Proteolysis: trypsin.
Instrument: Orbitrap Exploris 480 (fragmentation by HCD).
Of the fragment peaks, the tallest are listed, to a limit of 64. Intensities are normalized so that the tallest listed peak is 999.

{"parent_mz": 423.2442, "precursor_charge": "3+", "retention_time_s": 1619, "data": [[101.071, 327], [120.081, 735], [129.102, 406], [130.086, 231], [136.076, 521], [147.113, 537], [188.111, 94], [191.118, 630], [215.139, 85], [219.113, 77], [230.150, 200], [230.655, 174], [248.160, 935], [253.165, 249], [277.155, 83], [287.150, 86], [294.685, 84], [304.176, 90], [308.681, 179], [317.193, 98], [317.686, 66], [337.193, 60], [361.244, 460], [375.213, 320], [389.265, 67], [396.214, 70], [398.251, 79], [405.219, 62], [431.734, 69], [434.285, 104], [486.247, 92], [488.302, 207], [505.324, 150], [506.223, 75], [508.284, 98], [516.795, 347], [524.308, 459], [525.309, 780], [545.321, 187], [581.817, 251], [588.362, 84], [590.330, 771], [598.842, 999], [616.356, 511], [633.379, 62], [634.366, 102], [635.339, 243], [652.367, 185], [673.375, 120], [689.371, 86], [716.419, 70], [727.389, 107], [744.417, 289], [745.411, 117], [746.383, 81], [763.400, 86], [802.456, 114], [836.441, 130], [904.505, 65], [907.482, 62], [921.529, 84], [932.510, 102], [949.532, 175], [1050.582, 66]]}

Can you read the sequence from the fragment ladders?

Precursor neutral mass is 1266.711 Da (m/z 423.2442, charge state 3+).

Start at 19.018 (water plus a proton) and follow the y series from the C-terminus:
y1 147.113: +128.095 = K
y2 248.160: +101.047 = T
y3 361.244: +113.084 = L/I
y4 524.308: +163.064 = Y
y5 652.367: +128.059 = Q
Subtracting the last y ion from MH+: 615.35 = an unread stretch

b series | from N-terminus | start H+ (1.007):
b2 219.113: +218.106 = possibly A + F
b3 375.213: +156.100 = R
b4 488.302: +113.089 = L/I
b5 616.356: +128.054 = Q
b6 744.417: +128.061 = Q
b7 907.482: +163.065 = Y
From the final b ion to the whole peptide (MH+ minus water): 342.23 = an unread stretch

That gives (218.106 Da)RLQQYLTK; these steps do not settle the rest. L = Leu or Ile.

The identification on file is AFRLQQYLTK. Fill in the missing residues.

Gap 218.106 -> AF (218.106)
Calculated mass 1266.708 Da; observed 1266.711 Da.

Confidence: 0.99
Fragment assignments: imm(Q) = 101.071 | imm(F) = 120.081 | y1-18 = 129.102 | y1-17 = 130.086 | imm(Y) = 136.076 | y1 = 147.113 | b3^2 = 188.111 | a2 = 191.118 | int LT = 215.139 | b2 = 219.113 | y2-18 = 230.150 | y2 = 248.160 | int YL = 277.155 | int FR = 304.176 | b5^2 = 308.681 | y5-18^2 = 317.686 | y3 = 361.244 | b3 = 375.213 | int RLQ = 398.251 | b4 = 488.302 | y8-17^2 = 516.795 | y4 = 524.308 | y8^2 = 525.309 | int FRLQ = 545.321 | a5 = 588.362 | y9-17^2 = 590.330 | y9^2 = 598.842 | b5 = 616.356 | parent^2 = 634.366 | y5-17 = 635.339 | y5 = 652.367 | a6 = 716.419 | b6-17 = 727.389 | b6 = 744.417 | y6-17 = 763.400 | b7 = 907.482